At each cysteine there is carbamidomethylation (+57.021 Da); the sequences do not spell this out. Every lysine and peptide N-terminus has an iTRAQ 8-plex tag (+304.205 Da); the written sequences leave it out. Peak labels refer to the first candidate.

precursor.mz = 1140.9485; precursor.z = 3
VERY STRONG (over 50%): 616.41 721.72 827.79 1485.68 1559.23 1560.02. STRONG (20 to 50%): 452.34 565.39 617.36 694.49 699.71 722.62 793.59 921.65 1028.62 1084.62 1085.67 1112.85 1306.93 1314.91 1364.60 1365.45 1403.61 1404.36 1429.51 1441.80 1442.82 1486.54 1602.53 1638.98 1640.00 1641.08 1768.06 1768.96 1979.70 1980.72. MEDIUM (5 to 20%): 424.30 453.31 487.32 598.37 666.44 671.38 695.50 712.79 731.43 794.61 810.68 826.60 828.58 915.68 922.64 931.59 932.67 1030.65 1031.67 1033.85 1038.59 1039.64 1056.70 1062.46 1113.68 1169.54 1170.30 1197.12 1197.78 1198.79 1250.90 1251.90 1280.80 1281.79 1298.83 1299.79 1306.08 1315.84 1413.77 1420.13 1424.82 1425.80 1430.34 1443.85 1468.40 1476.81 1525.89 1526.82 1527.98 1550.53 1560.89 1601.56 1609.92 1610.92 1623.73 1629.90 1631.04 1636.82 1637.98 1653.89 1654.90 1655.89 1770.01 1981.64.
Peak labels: y4 (487.32), y5 +E (616.41), y6 +D (731.43), y8 +SL (931.59), y9 +V (1030.65), y13 (1441.80), y13 2+ (721.72), y15 +PD (1653.89), y15 2+ (827.79), y19 2+ (1033.85), y20 2+ +G (1062.46), y21 2+ +T (1112.85), y23 2+ +YL (1250.90), y24 2+ +Q (1314.91), y25 2+ +V (1364.60), y27 2+ +LE (1485.68), b1 +F (452.34), b2 +L (565.39), b3 +E (694.49), b4 +V (793.59), b5 +Q (921.65), b6 +Y (1084.62), b7 +L (1197.78), b8 +T (1298.83), b11 +GGL (1525.89), b12 +I (1638.98), b13 +E (1768.06), b23 2+ (1403.61), y5-H2O (598.37), y13-NH3 (1424.82), b8-NH3 (1281.79), a1 (424.30), a3 (666.44), a6 (1056.70), b1 M+1 (453.31), y5 M+1 (617.36), b3 M+1 (695.50), b4 M+1 (794.61), b5 M+1 (922.64), y8 M+1 (932.67), y9 M+1 (1031.67), b6 M+1 (1085.67), y13-NH3 M+1 (1425.80), y13 M+1 (1442.82), b11 M+1 (1526.82), b12 M+1 (1640.00), y15 M+1 (1654.90), b13 M+1 (1768.96)
Candidate peptides:
#1 FLEVQYLTGGLIEPDTPGRVSLDEALQR | very high, 99%
PTMs: only the fixed ones
Calculated monoisotopic mass: 3419.8243 Da
Bond coverage: 18 of 27
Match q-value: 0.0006
Neutral mass: 3419.824 Da
Residues whose order the peaks leave open: G10-L11, P14-D15, T16-R19, S21-L22, A25-R28

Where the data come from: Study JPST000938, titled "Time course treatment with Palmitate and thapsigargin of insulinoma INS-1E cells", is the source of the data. The sample analysed here came from Rattus rattus. Rat INS-1E insulinoma cells were treated with palmitate or thapsigargin over a time course (0, 4, 16, 24 h) in biological duplicate, each set labelled with iTRAQ 8-plex. The study maps the beta-cell proteome response to lipotoxicity and ER stress. Sample details: material: INS-1E insulinoma cells; strain: INS-1E. Peptides were produced with trypsin as the protease. The spectra come from LTQ Orbitrap Velos, and fragmentation was by CID. The fragment scans are low resolution (about ±0.5 m/z).